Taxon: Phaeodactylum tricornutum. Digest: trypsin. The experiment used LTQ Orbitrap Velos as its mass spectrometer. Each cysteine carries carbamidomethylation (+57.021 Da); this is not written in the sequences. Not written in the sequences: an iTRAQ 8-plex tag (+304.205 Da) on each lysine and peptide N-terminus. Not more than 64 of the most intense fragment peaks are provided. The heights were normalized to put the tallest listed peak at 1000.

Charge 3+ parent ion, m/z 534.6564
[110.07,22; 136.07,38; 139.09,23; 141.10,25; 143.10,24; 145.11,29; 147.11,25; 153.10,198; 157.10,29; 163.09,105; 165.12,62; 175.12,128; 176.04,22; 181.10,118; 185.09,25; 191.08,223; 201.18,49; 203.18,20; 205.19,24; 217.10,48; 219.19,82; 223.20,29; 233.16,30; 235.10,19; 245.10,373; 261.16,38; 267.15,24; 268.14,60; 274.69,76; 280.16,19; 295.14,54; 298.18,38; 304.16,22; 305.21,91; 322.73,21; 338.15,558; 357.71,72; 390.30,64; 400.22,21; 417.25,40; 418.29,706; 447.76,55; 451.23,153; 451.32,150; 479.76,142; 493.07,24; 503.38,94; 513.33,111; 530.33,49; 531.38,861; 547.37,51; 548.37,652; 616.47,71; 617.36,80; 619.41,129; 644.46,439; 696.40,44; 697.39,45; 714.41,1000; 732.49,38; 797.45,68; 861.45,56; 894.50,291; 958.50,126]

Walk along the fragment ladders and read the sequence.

Neutral precursor mass: 1600.947 Da, from m/z 534.6564 at charge 3+.

Starting from water plus a proton (19.018), the y series reads from the C-terminus:
y1 175.12: +156.10 = R
y2 304.16: +129.04 = E
y3 417.25: +113.09 = L/I
y4 530.33: +113.08 = L/I
y5 617.36: +87.03 = S
y6 714.41: +97.05 = P
y7 861.45: +147.04 = M(+15.99)
y8 958.50: +97.05 = P
Gap from the last y ion to MH+: 643.45 = unidentified residues

Series: b; read from: N-terminus; start: a proton (1.007):
b1 418.29: +417.28 = L/I with the terminal +304.21
b2 531.38: +113.09 = L/I
b3 644.46: +113.08 = L/I

The peptide in the match is LLLPM[Oxidation]PSLLER, at 1600.953 Da by calculation. The masses do not tell L from I, so that choice is not read from the ladders.

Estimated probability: 99%
Peak assignments:
mz,ion
157.10,internal-PS-CO
175.12,y1+
185.09,internal-PS
217.10,internal-PM[Oxidation]-CO
245.10,internal-PM[Oxidation]
280.16,internal-PSL-H2O
298.18,internal-PSL
304.16,y2+
357.71,y6++
390.30,a1+
400.22,y3-NH3+
417.25,y3+
418.29,b1+
447.76,y8-CH4SO++
479.76,y8++
503.38,a2+
513.33,p-CH4SO+++
530.33,y4+
531.38,b2+
616.47,a3+
617.36,y5+
644.46,b3+
696.40,y6-H2O+
697.39,y6-NH3+
714.41,y6+
797.45,y7-CH4SO+
861.45,y7+
894.50,y8-CH4SO+
958.50,y8+